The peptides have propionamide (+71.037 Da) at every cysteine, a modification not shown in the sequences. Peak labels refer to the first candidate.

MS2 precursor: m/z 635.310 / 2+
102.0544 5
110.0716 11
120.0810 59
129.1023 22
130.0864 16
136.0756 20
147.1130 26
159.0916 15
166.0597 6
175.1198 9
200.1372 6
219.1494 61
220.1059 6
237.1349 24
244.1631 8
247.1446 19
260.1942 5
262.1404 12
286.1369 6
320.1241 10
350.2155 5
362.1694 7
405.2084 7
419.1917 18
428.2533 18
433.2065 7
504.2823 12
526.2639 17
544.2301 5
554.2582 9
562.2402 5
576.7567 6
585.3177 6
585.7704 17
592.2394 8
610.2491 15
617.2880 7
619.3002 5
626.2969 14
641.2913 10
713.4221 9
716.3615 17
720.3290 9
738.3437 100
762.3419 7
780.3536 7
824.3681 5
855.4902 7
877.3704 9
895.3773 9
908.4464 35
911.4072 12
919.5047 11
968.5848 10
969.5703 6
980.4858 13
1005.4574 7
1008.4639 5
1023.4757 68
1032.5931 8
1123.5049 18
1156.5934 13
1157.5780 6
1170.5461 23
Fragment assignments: nothing assigned
Candidate sequences: not identified
Precursor neutral mass: 1268.605 Da

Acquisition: Sample organism: Homo sapiens. Recorded for this sample: material: anti-Flag immunoprecipitate from whole-cell lysate; extract: Flag affinity pull-down, SDS-PAGE gel bands. The peptides come from proteins digested with trypsin. Note that the data were acquired on Q Exactive HF with HCD fragmentation.